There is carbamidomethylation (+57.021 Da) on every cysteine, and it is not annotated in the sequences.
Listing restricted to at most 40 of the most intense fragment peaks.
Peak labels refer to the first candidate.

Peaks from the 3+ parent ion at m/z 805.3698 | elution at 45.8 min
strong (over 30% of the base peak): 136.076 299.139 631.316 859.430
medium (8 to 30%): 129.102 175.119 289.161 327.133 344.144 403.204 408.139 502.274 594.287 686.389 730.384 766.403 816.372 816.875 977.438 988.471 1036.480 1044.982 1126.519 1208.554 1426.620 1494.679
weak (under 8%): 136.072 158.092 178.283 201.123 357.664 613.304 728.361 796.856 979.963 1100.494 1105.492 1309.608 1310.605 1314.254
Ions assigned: 175.119: y1 +R, 289.161: y2 +N, 403.204: y3 +N, 502.274: y4 +V, 631.316: y5 +E, 730.384: y6 +V, 859.430: y7 +E, 988.471: y8 +E, 1208.554: y10 +GY, 1309.608: y11 +T, 1494.679: y13 +GQ, 816.372: y14 2+ +H, 979.963: y17 2+ +DVL, 327.133: b2 +YY, 977.438: b8, 1105.492: b9 +Q, 1426.620: b12 +TGY, 158.092: y1-NH3, 613.304: y5-H2O, 299.139: a2, 344.144: EDV internal, 408.139: YED internal, 136.076: Imm-Y, 816.875: y14 2+ isotope, 1310.605: y11 isotope
Plausible peptides:
* YYEDVLHGQTGYEEVEVNNR (99%)
Mods: none
Molecular formula: C105H152N28O38
Calculated mass: 2413.0822 Da
Matched intensity: 80%
Cleavages seen: 15 of 19
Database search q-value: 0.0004
Protein's organism: Escherichia coli
Observed mass: 2413.088 Da

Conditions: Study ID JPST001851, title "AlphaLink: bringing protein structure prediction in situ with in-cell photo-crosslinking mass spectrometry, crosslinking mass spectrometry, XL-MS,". Origin (species): Escherichia coli. Escherichia coli K12 cells were grown with the photo-reactive amino acid photo-leucine and UV crosslinked in vivo; the membrane fraction was digested and crosslinked peptides enriched by strong cation exchange and size-exclusion chromatography. The crosslinks serve as distance restraints for AlphaLink, a modified AlphaFold2 that integrates experimental contacts into structure prediction. Recorded for this sample: run type: fraction series; strain: K12; material: cells; treatment: photo-leucine labelling and in-cell UV crosslinking; dose: 0.75 mM photo-leucine; time: 22 h growth; medium: M9 minimal medium with 0.2% glucose; extract: membrane fraction, crosslinked peptides enriched by SCX and SEC; fraction: SCX20_SEC10. Protease used: trypsin. The spectra were recorded on Orbitrap Fusion Lumos.